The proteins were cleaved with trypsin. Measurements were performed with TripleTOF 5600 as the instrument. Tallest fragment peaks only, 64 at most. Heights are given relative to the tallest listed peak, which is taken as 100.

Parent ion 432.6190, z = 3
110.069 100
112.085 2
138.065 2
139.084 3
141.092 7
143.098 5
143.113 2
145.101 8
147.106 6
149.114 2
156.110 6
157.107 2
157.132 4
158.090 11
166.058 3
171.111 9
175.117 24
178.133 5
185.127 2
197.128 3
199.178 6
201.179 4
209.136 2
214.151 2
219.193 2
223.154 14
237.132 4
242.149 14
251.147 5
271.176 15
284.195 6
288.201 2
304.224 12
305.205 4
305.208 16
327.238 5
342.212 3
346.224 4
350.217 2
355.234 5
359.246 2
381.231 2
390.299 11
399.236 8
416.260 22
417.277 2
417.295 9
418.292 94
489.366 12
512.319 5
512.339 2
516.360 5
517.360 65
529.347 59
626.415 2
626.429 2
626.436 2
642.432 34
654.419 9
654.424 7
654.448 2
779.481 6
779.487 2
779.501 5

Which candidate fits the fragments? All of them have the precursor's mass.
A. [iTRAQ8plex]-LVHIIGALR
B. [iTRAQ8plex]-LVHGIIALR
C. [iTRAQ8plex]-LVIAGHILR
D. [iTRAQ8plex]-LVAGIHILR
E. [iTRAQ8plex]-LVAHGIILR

A. How many b and y ions match? 10 for A, 8 for B, 5 for C, 5 for D and 5 for E.

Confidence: 99%
Annotated peaks: y1 175.117 | y2 288.201 | y3 359.246 | y4 416.260 | y5 529.347 | y6 642.432 | y7 779.487 | b1 418.292 | b2 517.360 | b3 654.424 | y1-H2O 157.107 | y1-NH3 158.090 | y2-NH3 271.176 | y3-NH3 342.212 | y4-NH3 399.236 | y5-NH3 512.319 | a1 390.299 | a2 489.366 | a3 626.429 | int(AL-CO) 157.132 | int(IG) 171.111 | int(AL) 185.127 | int(VH) 237.132 | int(IGA) 242.149 | int(IIG) 284.195 | int(VHI) 350.217 | int(IIGA) 355.234 | immonium H 110.069